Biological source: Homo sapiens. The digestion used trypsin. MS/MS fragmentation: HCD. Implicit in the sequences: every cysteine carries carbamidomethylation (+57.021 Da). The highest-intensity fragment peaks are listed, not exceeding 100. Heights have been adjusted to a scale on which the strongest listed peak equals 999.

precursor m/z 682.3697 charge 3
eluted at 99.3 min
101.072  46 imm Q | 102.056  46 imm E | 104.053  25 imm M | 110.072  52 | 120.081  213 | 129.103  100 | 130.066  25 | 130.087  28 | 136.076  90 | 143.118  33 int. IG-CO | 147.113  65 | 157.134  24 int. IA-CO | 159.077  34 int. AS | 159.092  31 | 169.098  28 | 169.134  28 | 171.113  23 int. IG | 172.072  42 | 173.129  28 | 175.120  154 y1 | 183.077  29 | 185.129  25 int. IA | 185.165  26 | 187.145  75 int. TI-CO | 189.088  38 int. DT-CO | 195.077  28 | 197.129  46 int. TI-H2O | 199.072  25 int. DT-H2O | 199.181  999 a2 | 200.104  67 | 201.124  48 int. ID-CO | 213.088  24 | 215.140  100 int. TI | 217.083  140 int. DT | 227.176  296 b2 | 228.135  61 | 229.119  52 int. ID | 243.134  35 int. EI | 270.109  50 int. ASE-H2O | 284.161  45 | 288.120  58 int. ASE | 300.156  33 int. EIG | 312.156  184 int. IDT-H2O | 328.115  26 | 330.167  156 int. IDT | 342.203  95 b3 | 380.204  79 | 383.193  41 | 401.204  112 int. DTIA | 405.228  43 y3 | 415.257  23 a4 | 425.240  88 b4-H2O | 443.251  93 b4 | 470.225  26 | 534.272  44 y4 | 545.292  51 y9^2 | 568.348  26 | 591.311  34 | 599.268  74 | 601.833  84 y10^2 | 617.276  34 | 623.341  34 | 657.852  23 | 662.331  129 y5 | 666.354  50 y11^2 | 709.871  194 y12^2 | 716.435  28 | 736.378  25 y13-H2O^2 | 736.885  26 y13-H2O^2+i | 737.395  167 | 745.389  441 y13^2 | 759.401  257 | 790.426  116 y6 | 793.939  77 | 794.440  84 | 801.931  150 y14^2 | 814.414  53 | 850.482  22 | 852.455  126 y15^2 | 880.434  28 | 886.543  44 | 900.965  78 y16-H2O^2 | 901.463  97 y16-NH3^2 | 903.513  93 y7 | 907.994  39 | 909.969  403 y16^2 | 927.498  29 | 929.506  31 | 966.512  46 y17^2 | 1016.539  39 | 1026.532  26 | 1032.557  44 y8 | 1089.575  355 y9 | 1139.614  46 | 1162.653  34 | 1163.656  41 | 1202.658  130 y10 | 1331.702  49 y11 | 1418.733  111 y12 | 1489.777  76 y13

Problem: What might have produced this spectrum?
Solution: LIDTIASEIGELKQEMVR [very high]

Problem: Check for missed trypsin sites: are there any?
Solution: 1, namely after K13.

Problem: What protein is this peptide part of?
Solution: Ras and Rab interactor 2 (RIN2, Q8WYP3), residues 20 to 37.

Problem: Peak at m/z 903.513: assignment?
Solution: m/z 903.513 is y7: the last 7 residues (LKQEMVR), charge 1+.